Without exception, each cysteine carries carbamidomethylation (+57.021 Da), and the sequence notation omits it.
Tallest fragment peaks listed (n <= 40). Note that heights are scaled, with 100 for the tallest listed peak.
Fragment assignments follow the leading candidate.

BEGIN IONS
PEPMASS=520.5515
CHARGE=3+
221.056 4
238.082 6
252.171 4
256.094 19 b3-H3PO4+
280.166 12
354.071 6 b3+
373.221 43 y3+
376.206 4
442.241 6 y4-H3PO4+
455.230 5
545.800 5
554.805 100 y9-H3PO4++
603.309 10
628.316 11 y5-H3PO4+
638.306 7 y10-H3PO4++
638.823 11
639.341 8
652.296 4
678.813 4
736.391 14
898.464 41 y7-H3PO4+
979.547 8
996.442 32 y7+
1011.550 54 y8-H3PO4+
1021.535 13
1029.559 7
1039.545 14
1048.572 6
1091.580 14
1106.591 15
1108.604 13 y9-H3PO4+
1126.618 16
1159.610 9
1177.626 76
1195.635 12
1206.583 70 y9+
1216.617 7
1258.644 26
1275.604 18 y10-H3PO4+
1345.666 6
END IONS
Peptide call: DAS(ph)PINRWS(ph)PTR
Assignment confidence: 99%
Modifications: phosphorylation on S3 and phosphorylation on S9; Molecular formula: C60H96N20O25P2; Calculated mass: 1558.6331 Da; Mass error: -0.3 ppm; Explained intensity: 57%; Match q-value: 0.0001; From protein: Serine/threonine-protein kinase PRP4 homolog (PRP4K, Q13523); Location: 429-440; Taxon: Homo sapiens; Precursor neutral mass: 1558.633 Da; Order not fixed by the main ion series: D1-S3, P4-I5, N6-S9, P10-R12

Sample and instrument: The biological material was derived from Homo sapiens. The digest was prepared with trypsin. For these measurements the instrument was Q Exactive HF-X. Peaks come from MaxQuant's processed lists, in which most multiply charged fragments are given as 1+.